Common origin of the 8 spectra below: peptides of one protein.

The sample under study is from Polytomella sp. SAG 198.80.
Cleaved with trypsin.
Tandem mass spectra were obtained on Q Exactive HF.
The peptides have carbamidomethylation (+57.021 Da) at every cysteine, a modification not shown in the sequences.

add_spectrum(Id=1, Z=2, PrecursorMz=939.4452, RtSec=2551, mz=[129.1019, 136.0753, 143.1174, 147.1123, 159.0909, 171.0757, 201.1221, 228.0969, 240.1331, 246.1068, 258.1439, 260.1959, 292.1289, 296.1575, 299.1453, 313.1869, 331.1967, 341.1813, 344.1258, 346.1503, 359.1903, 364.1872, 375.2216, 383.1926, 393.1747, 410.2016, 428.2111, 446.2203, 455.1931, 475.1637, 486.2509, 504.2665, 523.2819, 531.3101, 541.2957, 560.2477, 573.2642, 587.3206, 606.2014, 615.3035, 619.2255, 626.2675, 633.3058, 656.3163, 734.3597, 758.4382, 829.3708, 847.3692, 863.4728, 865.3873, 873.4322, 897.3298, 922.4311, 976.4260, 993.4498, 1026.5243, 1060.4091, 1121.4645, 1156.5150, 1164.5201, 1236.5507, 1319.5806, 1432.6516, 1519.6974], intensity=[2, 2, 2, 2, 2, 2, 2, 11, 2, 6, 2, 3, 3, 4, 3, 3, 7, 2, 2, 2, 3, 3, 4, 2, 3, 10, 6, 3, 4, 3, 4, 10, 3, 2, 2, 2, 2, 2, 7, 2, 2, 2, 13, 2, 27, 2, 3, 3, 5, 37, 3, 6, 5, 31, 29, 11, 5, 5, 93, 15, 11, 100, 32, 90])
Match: STGISLYYQMTEEDLK
ID confidence: confident, 99%
Explained peaks: y10 at 1319.58 | y9 at 1156.52 | y12 at 1519.70 | y7 at 865.39 | y11 at 1432.65 | y8-17 at 976.43 | y8 at 993.45 | y6 at 734.36 | y5 at 633.31 | b3-18 at 228.10 | y4 at 504.27 | a4 at 331.20 | b5-18 at 428.21 | b3 at 246.11 | y3 at 375.22 | y4-18 at 486.25 | YYQ internal at 455.19 | SLY internal at 364.19 | y2 at 260.20 | YQ internal at 292.13 | b5 at 446.22 | b4 at 359.19 | TEED internal at 475.16 | b4-18 at 341.18 | immonium Y at 136.08 | IS internal at 201.12 | GIS internal at 258.14 | y1-18 at 129.10 | GIS-18 internal at 240.13 | b6-18 at 541.30 | y1 at 147.11 | b2-18 at 171.08

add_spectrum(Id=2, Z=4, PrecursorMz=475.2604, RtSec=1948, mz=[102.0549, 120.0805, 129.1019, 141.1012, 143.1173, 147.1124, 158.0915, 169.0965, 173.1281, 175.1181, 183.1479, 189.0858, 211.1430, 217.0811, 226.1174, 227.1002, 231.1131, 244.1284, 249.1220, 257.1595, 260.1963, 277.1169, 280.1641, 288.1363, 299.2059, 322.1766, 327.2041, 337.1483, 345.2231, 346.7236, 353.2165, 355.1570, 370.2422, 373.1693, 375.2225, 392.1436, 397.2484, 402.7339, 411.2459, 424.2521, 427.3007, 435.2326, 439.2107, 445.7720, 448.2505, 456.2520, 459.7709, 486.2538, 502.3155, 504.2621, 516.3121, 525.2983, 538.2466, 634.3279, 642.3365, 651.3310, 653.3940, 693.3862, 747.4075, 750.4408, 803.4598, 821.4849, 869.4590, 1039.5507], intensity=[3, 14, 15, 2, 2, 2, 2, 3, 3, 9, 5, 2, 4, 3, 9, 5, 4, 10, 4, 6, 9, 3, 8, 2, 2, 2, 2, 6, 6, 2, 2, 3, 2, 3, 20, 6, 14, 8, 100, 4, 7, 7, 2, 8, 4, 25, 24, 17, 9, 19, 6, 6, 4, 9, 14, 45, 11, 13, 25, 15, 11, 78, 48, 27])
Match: KGLKPEPAPLSEFEDKL
ID confidence: confident, 99%
Explained peaks: b8^2 at 411.25 | b8 at 821.48 | y5 at 651.33 | b9^2 at 459.77 | y3 at 375.22 | y4 at 504.26 | y4-18 at 486.25 | b7 at 750.44 | immonium F at 120.08 | b6 at 653.39 | DK internal at 244.13 | y2 at 260.20 | b8-17^2 at 402.73 | b4 at 427.30 | b10^2 at 516.31 | FED internal at 392.14 | PL-28 internal at 183.15 | PE internal at 227.10 | EF-28 internal at 249.12 | PL internal at 211.14 | immonium E at 102.05 | EF internal at 277.12 | EDK-18 internal at 355.16 | SE internal at 217.08 | EDK internal at 373.17 | b2-17 at 169.10 | b3-18^2 at 141.10 | b3 at 299.21 | SE-28 internal at 189.09 | b6^2 at 327.20

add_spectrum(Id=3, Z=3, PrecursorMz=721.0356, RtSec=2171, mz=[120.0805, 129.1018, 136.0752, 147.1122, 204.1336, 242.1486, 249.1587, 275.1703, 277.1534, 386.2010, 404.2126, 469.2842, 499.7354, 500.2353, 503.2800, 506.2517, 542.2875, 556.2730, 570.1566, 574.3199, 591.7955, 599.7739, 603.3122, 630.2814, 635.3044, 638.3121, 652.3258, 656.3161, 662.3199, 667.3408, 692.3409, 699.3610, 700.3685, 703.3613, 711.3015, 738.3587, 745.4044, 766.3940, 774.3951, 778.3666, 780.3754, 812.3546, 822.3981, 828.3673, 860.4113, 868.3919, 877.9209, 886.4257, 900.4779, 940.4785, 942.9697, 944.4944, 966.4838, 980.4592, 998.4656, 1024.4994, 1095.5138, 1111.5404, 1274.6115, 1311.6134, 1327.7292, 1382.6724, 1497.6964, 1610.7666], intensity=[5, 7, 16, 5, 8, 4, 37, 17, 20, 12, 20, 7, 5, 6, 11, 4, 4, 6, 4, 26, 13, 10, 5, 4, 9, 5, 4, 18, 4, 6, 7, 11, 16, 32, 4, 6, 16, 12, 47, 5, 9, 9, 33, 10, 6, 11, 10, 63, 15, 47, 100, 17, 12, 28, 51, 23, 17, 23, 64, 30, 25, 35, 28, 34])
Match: LYIQARPMEDGLAEAVEAGK
ID confidence: confident, 99%
Explained peaks: y18^2 at 942.97 | b11 at 1274.61 | y17^2 at 886.43 | y8 at 774.40 | a2 at 249.16 | y16^2 at 822.40 | y7 at 703.36 | y6 at 574.32 | y19^2 at 1024.50 | y4 at 404.21 | b2 at 277.15 | y10 at 944.49 | y3 at 275.17 | immonium Y at 136.08 | y4-18 at 386.20 | y5 at 503.28 | y17-17^2 at 877.92 | y2 at 204.13 | y1-18 at 129.10 | IQAR internal at 469.28 | y15-17^2 at 778.37 | y1 at 147.11 | IQ internal at 242.15

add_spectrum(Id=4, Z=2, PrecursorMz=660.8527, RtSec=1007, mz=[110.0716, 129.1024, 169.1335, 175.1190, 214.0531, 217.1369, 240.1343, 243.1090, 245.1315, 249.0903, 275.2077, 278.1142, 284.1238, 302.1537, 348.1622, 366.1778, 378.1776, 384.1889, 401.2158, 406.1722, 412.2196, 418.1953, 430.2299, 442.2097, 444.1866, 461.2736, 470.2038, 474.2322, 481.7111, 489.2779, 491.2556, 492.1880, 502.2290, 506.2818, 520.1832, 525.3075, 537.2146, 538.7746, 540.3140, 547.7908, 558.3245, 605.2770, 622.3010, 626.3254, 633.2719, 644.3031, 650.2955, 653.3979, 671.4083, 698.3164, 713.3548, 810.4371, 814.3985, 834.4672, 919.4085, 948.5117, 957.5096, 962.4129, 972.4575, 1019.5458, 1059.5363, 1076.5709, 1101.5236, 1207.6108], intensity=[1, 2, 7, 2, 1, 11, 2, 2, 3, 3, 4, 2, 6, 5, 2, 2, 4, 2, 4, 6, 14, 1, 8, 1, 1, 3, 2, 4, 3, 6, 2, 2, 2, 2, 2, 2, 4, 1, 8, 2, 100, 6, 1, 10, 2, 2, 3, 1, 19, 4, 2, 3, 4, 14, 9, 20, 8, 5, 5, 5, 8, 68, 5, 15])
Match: IMGANYIPGEKK
ID confidence: confident, 99%
Explained peaks: y5 at 558.32 | y10 at 1076.57 | y8 at 948.51 | y6 at 671.41 | y11 at 1207.61 | y7 at 834.47 | PGEK internal at 412.22 | a2 at 217.14 | y5-18 at 540.31 | y10-17 at 1059.54 | GANY internal at 406.17 | PGE internal at 284.12 | y9 at 1019.55 | b3 at 302.15 | y2 at 275.21 | y4 at 461.27 | b6 at 650.30 | b2 at 245.13 | y1-18 at 129.10 | b6-17 at 633.27 | b5-17 at 470.20 | GAN internal at 243.11 | NY internal at 278.11 | a6 at 622.30 | y6-18 at 653.40

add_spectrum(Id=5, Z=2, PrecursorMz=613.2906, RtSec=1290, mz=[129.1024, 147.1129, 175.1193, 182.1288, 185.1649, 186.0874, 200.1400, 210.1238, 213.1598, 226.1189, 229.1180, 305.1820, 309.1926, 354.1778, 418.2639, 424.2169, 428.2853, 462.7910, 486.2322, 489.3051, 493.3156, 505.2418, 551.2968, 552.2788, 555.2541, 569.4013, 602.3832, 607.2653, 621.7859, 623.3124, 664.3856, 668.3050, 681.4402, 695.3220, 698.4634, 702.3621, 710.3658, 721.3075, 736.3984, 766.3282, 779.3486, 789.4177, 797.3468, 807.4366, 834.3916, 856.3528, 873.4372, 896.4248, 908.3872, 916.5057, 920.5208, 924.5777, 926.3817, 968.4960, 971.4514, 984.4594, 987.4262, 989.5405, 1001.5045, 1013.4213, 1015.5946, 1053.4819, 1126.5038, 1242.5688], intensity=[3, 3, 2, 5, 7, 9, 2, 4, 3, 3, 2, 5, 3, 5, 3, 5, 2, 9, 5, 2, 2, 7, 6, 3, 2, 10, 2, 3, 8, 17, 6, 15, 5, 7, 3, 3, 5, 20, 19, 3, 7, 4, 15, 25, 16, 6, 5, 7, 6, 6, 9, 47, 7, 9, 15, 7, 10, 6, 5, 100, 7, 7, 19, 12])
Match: VLSEEYGWDK
ID confidence: confident, 99%
Explained peaks: y8 at 1013.42 | y9 at 1126.50 | y6 at 797.35 | y5 at 668.31 | y4 at 505.24 | a2 at 185.16 | y7 at 926.38 | y7-18 at 908.39 | y1 at 147.11 | b2 at 213.16 | y1-18 at 129.10

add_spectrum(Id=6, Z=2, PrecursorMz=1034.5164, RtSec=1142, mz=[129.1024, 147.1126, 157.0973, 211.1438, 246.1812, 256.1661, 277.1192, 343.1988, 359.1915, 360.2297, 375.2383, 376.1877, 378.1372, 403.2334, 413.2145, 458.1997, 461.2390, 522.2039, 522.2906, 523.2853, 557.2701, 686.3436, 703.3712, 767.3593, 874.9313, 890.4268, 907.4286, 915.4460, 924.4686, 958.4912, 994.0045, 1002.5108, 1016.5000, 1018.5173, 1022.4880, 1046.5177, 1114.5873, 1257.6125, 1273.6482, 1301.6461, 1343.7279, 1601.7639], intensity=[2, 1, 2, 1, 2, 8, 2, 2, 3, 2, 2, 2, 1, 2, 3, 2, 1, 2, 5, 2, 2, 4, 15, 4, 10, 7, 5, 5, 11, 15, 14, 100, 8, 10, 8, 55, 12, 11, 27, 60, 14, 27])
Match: GVVFEETQRPGTPM[Oxidation]YNVK
ID confidence: confident, 99%
Explained peaks: p-64^2 at 1002.51 | b12 at 1301.65 | b9 at 1046.52 | a12 at 1273.65 | y9 at 1022.49 | b3 at 256.17 | b8 at 890.43 | y8-18 at 907.43 | y4 at 523.29 | PM[Oxidation]YN internal at 522.20 | a4 at 375.24 | y3-17 at 343.20 | y2 at 246.18 | y3 at 360.23 | b4 at 403.23 | VFE internal at 376.19 | b2 at 157.10 | a2 at 129.10 | y1 at 147.11

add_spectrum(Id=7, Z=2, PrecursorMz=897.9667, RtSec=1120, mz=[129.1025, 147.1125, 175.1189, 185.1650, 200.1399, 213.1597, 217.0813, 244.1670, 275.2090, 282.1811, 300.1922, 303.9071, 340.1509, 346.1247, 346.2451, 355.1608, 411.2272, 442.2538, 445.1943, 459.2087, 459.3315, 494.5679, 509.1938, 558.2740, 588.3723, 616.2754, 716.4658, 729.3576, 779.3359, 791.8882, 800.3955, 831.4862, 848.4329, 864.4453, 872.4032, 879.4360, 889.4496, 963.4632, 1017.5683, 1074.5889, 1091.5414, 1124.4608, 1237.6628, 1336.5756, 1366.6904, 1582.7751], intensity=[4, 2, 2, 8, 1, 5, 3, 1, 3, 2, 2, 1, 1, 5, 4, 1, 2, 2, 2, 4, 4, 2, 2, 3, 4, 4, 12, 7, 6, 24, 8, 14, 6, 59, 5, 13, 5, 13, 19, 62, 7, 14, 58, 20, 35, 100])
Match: VLSEEYGWDKEIAKK
ID confidence: confident, 99%
Explained peaks: y13 at 1582.78 | y9 at 1074.59 | y10 at 1237.66 | y11 at 1366.69 | y13^2 at 791.89 | y8 at 1017.57 | y7 at 831.49 | y6 at 716.47 | a2 at 185.17 | y14^2 at 848.43 | SEE internal at 346.12 | p-17^2 at 889.45 | b2 at 213.16 | y1-18 at 129.10 | y5 at 588.37 | y3 at 346.25 | LSEE internal at 459.21 | y4 at 459.33 | b5 at 558.27 | y2 at 275.21 | SE internal at 217.08 | b4-18 at 411.23 | b3 at 300.19 | y1 at 147.11 | b3-18 at 282.18 | AK internal at 200.14

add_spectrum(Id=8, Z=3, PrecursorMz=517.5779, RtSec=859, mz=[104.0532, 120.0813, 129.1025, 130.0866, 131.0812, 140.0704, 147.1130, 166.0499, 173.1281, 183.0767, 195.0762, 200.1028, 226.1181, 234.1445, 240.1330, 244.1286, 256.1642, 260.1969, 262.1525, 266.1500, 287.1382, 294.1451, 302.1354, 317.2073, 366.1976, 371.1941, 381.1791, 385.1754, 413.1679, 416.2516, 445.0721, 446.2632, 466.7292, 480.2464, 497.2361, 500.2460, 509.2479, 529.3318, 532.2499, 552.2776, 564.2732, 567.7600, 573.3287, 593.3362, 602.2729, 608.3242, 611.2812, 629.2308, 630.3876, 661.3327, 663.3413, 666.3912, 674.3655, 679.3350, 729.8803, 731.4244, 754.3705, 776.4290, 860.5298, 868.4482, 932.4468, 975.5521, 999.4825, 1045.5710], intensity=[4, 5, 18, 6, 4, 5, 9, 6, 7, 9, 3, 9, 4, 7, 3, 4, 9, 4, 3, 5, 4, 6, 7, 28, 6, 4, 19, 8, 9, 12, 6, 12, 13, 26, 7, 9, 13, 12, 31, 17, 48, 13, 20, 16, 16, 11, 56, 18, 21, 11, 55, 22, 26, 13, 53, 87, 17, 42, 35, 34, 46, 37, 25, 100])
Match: ETVSAMSDHIVM[Oxidation]SK
ID confidence: confident, 99%
Explained peaks: y11^2 at 611.28 | y8 at 932.45 | y8-64 at 868.45 | y9^2 at 532.25 | y4 at 480.25 | y6-64 at 666.39 | y3 at 381.18 | y1-18 at 129.10 | y11-18^2 at 602.27 | y5 at 593.34 | y10^2 at 567.76 | y8^2 at 466.73 | y5-64 at 529.33 | y4-64 at 416.25 | y1 at 147.11 | y9-64^2 at 500.25 | y2 at 234.14 | y1-17 at 130.09 | immonium M at 104.05

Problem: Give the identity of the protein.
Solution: Elongation factor Tu, chloroplastic (PPAR00522_LOCUS3207, A0A6U0UDS7, Polytomella parva).

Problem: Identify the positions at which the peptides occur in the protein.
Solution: STGISLYYQMTEEDLK (72-87), IMGANYIPGEKK (413-424), ETVSAMSDHIVMSK (568-581), LYIQARPMEDGLAEAVEAGK (589-608), VLSEEYGWDK (621-630), VLSEEYGWDKEIAKK (621-635), GVVFEETQRPGTPMYNVK (755-772), KGLKPEPAPLSEFEDKL (829-845).

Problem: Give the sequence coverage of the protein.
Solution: That is 112 of 845 residues, so 13%.